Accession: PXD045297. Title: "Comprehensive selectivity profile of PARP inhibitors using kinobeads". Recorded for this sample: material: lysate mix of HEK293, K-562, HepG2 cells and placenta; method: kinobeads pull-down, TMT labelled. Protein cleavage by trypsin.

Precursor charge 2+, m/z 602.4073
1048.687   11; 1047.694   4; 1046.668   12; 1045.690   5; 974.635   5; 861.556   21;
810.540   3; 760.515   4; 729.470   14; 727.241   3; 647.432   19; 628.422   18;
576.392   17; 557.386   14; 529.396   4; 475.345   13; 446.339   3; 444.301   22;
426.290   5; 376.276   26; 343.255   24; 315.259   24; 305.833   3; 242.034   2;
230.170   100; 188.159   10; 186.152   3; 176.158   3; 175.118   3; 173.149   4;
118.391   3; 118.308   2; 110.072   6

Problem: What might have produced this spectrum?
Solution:
1) [+229.1629]-ITLATVK[+229.1629] (prob. 0.99)

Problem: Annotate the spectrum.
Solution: 230.170 is whole tag, 315.259 is a1, 343.255 is b1, 376.276 is y1, 426.290 is b2-H2O, 444.301 is b2, 475.345 is y2, 529.396 is a3, 557.386 is b3, 576.392 is y3, 628.422 is b4, 647.432 is y4, 729.470 is b5, 760.515 is y5, 861.556 is y6

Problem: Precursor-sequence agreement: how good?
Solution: Computed m/z 602.4075, giving -0.3 ppm error.

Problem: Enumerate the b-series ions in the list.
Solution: b1, b2, b3, b4 and b5.